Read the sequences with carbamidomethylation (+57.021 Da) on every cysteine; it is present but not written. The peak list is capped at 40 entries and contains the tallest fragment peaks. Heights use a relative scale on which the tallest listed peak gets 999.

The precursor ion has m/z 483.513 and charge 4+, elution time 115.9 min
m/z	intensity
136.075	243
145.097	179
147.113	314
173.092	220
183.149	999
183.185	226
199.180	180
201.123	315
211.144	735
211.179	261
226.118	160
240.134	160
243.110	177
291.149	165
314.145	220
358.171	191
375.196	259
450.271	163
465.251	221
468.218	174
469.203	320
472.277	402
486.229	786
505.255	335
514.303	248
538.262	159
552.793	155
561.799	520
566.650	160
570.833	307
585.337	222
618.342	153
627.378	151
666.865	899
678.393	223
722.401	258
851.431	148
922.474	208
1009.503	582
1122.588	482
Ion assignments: 147.11: y1, 585.34: y5, 851.43: y7, 922.47: y8, 1009.50: y9, 505.26: y9++, 1122.59: y10, 561.80: y10++, 618.34: y11++, 666.87: y12++, 173.09: b2, 358.17: b4, 486.23: b5, 552.79: y10-H2O++, 226.12: b3-H2O, 468.22: b5-H2O, 469.20: b5-NH3, 145.10: a2, 183.15: IP-CO internal, 201.12: IS internal, 211.14: IP internal, 243.11: NQ internal, 314.15: ANQ internal
Proposed sequence: ATANQIPIISAEHLTSHK (confident)
Modifications: none
Monoisotopic mass: 1930.0272 Da
Explained intensity: 69%
Protein: Muscleblind-like protein 1 (MBNL1, Q9NR56)
Position in protein: 366-383
Protein's organism: Homo sapiens
Precursor neutral mass: 1930.023 Da
Residues the ladder does not order: A1-T2, A3-N4, E12-H13, L14-H17

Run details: Taxon: Homo sapiens. Conditions of this sample: strain: K562; treatment: none (nuclear proteome); extract: nuclear extract, FASP digest; method: label-free, UPS2 spike-in. These are HCD spectra.